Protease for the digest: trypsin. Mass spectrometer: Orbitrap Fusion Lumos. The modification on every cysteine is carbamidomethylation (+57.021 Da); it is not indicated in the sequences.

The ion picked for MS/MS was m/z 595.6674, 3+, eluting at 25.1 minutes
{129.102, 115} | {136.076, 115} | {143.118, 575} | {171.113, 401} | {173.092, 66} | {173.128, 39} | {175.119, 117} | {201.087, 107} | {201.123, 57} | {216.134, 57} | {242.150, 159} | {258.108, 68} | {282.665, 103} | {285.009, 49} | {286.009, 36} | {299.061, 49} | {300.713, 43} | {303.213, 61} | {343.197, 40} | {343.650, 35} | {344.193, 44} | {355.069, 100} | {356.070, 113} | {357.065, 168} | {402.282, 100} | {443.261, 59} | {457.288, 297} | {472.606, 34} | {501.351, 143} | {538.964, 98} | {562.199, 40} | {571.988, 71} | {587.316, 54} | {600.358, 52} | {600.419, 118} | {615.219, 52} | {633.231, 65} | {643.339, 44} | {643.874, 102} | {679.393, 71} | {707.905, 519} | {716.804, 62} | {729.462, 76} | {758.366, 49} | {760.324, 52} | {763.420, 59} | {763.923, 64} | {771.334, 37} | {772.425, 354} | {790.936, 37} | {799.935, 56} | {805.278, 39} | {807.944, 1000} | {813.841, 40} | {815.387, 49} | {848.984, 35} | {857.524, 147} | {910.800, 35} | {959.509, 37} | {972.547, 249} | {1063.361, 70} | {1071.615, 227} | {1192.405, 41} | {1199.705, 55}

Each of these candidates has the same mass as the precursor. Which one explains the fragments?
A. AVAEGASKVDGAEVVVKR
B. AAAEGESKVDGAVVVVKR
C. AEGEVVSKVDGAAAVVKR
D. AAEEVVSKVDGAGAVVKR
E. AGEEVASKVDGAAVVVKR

A fits best.

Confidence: 99%
Peak annotations: 807.944 y16++; 143.118 a2; 707.905 y14++; 171.113 b2; 772.425 y15++; 972.547 y9; 1071.615 y10; 242.150 b3; 857.524 y8; 501.351 y4; 600.419 y5; 175.119 y1; 201.087 internal AE; 643.874 y12++; 402.282 y3; 538.964 y16+++; 729.462 y6; 571.988 y17+++; 679.393 y13++; 258.108 internal AEG; 173.092 internal AE-CO; 763.923 y15-H2O++ 13C; 303.213 y2; 763.420 y15-H2O++; 216.134 internal SK; 1199.705 y11; 600.358 y11++; 344.193 internal GASK; 300.713 y5++; 343.197 internal KVD